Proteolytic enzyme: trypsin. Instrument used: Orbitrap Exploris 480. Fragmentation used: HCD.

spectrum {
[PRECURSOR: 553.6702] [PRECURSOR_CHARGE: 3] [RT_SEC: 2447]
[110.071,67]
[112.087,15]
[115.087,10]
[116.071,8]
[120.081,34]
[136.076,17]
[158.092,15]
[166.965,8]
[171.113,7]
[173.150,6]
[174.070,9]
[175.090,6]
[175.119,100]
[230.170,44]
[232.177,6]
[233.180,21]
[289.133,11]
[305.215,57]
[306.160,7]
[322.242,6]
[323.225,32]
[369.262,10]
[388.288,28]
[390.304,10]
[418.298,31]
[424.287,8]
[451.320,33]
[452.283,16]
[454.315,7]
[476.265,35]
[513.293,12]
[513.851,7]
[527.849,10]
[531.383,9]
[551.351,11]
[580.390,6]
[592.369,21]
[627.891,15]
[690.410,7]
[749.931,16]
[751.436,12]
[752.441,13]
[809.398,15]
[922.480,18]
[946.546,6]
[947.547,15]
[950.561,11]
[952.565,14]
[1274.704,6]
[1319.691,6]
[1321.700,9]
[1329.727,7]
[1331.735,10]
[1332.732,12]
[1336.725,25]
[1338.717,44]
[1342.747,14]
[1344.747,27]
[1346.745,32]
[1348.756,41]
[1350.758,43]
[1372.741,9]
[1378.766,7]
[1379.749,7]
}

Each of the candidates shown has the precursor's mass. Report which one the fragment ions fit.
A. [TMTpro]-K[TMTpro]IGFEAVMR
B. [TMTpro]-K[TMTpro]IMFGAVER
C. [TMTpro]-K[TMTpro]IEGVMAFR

A
Ion matches (b and y): 10 for A, 4 for B and 4 for C.

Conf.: 99%
Fragment assignments: 112.087: immonium R-NH3; 120.081: immonium F; 158.092: y1-NH3; 175.119: y1; 289.133: y2-NH3; 305.215: tag ion; 306.160: y2; 369.262: b1²⁺; 454.315: b3²⁺; 476.265: y4; 527.849: b4²⁺; 592.369: b5²⁺; 627.891: b6²⁺; 809.398: y7; 922.480: y8